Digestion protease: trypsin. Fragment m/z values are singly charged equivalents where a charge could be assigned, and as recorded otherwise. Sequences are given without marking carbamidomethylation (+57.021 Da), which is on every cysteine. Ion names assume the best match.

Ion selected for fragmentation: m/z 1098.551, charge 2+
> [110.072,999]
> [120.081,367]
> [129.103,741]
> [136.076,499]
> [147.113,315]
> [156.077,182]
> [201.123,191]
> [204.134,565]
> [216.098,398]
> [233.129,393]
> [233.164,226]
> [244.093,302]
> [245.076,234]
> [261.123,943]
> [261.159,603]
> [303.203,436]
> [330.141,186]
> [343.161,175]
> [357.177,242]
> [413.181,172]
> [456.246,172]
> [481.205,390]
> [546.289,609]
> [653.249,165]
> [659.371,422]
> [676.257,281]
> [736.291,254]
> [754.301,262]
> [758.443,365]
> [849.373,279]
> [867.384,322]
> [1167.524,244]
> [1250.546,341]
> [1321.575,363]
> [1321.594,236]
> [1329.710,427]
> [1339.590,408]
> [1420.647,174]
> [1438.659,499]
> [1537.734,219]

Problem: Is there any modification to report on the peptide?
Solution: None to report.

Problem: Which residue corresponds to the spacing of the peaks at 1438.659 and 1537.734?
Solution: They sit 99.075 apart, and that matches valine (V) (residue mass 99.068).

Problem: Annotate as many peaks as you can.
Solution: 110.07 -> immonium H, 129.10 -> y(1)-H2O, 147.11 -> y(1), 204.13 -> y(2), 216.10 -> int(NT), 244.09 -> int(NE), 245.08 -> b(2), 303.20 -> y(3), 343.16 -> int(NEV), 357.18 -> int(INE), 456.25 -> int(VINE), 481.21 -> b(4), 546.29 -> y(5), 653.25 -> b(6), 659.37 -> y(6), 736.29 -> b(7)-H2O, 754.30 -> b(7), 758.44 -> y(7), 849.37 -> b(8)-H2O, 867.38 -> b(8), 1250.55 -> b(11)-H2O, 1321.58 -> b(12)-H2O, 1329.71 -> y(12), 1339.59 -> b(12), 1420.65 -> b(13)-H2O, 1438.66 -> b(13), 1537.73 -> b(14)

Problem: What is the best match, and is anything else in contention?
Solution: DEVHGDTIWNTAVVINEVGK 99%